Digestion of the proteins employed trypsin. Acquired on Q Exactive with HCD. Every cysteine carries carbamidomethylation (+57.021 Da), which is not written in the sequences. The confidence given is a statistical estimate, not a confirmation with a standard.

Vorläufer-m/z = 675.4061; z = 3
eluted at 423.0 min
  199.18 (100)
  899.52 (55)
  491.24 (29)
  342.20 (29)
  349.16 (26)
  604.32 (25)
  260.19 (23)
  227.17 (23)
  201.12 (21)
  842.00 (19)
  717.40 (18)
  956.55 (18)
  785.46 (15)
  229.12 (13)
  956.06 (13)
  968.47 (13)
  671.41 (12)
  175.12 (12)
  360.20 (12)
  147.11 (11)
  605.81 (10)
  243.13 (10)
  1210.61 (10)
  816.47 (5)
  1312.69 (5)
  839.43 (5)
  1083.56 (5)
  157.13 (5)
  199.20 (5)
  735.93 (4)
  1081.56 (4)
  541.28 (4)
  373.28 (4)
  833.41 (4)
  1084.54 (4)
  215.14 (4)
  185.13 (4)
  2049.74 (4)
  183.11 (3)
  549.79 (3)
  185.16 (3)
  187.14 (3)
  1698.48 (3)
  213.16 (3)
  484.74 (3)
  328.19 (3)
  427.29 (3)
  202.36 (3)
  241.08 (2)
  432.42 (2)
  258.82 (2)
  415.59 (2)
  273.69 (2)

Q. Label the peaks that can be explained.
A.
147.11  y1
260.19  y2
373.28  y3
187.14  y3 2+
671.41  y11 2+
735.93  y12 2+
785.46  y13 2+
842.00  y14 2+
899.52  y15 2+
956.06  y16 2+
227.17  b2
342.20  b3
199.18  a2
185.16  int IV-CO
201.12  int LD-CO
213.16  int IV
215.14  int IT
229.12  int LD
243.13  int EI
328.19  int DIV
956.55  y16 2+ 13C

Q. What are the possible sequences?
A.
* LLDIVEIREDITQLLLK [99%]

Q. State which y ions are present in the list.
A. y1, y2, y3, y11, y12, y13, y14, y15 and y16.

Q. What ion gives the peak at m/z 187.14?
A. m/z 187.14 represents y3 2+, namely the last 3 residues (LLK), charge 2+.